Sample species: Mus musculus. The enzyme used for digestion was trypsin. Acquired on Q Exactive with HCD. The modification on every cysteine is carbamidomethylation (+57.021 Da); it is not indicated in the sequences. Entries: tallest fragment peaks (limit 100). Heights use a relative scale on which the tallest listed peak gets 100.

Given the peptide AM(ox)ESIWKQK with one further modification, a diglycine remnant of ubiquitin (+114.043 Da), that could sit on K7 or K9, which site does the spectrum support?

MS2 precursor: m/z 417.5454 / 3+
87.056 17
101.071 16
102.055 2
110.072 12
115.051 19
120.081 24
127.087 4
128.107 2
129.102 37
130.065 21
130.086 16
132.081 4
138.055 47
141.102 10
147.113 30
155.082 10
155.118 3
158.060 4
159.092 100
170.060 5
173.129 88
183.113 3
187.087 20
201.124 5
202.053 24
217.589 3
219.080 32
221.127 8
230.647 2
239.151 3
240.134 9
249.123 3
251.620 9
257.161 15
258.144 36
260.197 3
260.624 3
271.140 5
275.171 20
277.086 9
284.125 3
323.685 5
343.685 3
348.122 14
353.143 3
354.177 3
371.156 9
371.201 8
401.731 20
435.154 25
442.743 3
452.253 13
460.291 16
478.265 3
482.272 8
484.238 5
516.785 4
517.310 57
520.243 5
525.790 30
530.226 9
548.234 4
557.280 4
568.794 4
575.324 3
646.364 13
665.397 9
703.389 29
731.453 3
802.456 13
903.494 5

K7 fits y1 at 147.113 and y2 at 275.171; the alternative, K9, fails to. The location is K7: AM(ox)ESIWK(gg)QK.

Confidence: 0.99
Fragment annotation: [(101.07, "imm Q"), (102.06, "imm E"), (129.10, "y1-H2O"), (130.09, "y1-NH3"), (147.11, "y1"), (155.08, "b2-CH4SO"), (159.09, "imm W"), (219.08, "b2"), (257.16, "y2-H2O"), (258.14, "y2-NH3"), (275.17, "y2"), (284.13, "b3-CH4SO"), (343.69, "y4-NH3^2"), (348.12, "b3"), (371.16, "b4-CH4SO"), (435.15, "b4"), (452.25, "y6^2"), (484.24, "b5-CH4SO"), (517.31, "y3"), (520.24, "a5"), (530.23, "b5-H2O"), (548.23, "b5"), (557.28, "internal WK(gg)Q"), (703.39, "y4"), (903.49, "y6")]